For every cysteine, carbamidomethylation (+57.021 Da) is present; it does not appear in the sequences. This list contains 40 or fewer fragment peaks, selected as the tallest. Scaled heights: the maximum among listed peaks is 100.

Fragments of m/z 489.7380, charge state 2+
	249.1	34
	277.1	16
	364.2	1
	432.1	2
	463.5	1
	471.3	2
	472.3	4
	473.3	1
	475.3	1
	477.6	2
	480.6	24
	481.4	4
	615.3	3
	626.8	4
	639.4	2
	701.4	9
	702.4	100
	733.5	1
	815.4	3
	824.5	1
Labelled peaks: 249.1: a2 | 277.1: b2 | 364.2: b3 | 480.6: prec-H2O²⁺ | 615.3: y5 | 702.4: y6 | 815.4: y7
Best match: YISEAMEK(+8)
Probability: 99%
Close rivals: none close
Mods: a heavy SILAC label on K8 | Elemental formula: C36[13C]6H67N7[15N]2O15S | Calculated mass: 977.4619 Da | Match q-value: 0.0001 | Protein: Chaperonin GroEL (groEL, A6QIM7) | Location: 159-166 | Organism: Staphylococcus aureus | Measured neutral mass: 977.461 Da | Order not fixed by the main ion series: E4-K8

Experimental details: Sample origin: Staphylococcus aureus subsp. aureus str. Newman. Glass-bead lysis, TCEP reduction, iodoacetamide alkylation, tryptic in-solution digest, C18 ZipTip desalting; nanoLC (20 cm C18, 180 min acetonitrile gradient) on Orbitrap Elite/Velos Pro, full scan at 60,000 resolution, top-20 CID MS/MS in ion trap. Cleavage enzyme: trypsin. The peptide ions were fragmented by CID. Fragment m/z values are accurate only to about 0.5.